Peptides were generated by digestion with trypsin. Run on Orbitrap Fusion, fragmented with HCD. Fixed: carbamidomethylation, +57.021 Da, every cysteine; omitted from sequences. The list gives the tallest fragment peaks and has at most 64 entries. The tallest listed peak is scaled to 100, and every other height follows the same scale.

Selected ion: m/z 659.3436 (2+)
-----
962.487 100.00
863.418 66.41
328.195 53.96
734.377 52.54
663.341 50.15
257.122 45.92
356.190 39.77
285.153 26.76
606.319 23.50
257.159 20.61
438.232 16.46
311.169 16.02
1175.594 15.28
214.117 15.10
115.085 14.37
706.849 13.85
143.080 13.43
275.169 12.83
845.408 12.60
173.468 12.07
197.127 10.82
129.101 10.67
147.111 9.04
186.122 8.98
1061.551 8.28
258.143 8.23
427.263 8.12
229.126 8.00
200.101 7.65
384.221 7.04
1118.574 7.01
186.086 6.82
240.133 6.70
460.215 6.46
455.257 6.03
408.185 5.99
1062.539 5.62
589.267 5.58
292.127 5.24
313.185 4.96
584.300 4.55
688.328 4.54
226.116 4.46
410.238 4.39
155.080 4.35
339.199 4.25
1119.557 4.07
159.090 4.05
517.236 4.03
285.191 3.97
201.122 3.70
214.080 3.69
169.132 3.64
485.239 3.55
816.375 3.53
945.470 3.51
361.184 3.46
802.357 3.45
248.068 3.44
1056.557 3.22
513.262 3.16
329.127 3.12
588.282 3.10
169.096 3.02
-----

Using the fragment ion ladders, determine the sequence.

The precursor sits at m/z 659.3436 with charge 2+, so the neutral mass is 1316.673 Da.

y ladder, read from the C-terminal end, beginning with water plus a proton (19.018):
y1 147.111: +128.093 = K
y2 275.169: +128.058 = Q
y3 438.232: +163.063 = Y
y5 606.319: +168.087 = a mass that would fit A + P
y6 663.341: +57.022 = G
y7 734.377: +71.036 = A
y8 863.418: +129.041 = E
y9 962.487: +99.069 = V
y10 1061.551: +99.064 = V
y11 1118.574: +57.023 = G
y12 1175.594: +57.020 = G
How far from the last y ion to MH+? 142.09 = a gap consistent with A + A

b series, read from the N-terminus, beginning at a proton (1.007):
b2 143.080: +142.073 = a gap consistent with A + A
b3 200.101: +57.021 = G
b4 257.122: +57.021 = G
b5 356.190: +99.068 = V
b6 455.257: +99.067 = V
b7 584.300: +129.043 = E

That gives [142.073 Da]GGVVEAG[168.087 Da]YQK; these steps do not settle the rest.

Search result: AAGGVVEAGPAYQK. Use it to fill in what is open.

AA accounts for the 142.073 gap (calc. 142.074).
PA accounts for the 168.087 gap (calc. 168.090).
Peptide mass: 1316.672 Da (calculated).

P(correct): 99%
Identified fragments: 147.111 -> y1; 275.169 -> y2; 438.232 -> y3; 606.319 -> y5; 663.341 -> y6; 734.377 -> y7; 863.418 -> y8; 962.487 -> y9; 1061.551 -> y10; 1118.574 -> y11; 1175.594 -> y12; 143.080 -> b2; 200.101 -> b3; 257.122 -> b4; 356.190 -> b5; 455.257 -> b6; 584.300 -> b7; 129.101 -> y1-H2O; 257.159 -> y2-H2O; 258.143 -> y2-NH3; 845.408 -> y8-H2O; 115.085 -> a2; 229.126 -> a4; 328.195 -> a5; 427.263 -> a6; 155.080 -> int. GP; 169.096 -> int. PA; 186.086 -> int. AGG; 214.117 -> int. GGV; 226.116 -> int. AGP; 285.153 -> int. AGGV; 292.127 -> int. YQ; 313.185 -> int. GGVV; 460.215 -> int. PAYQ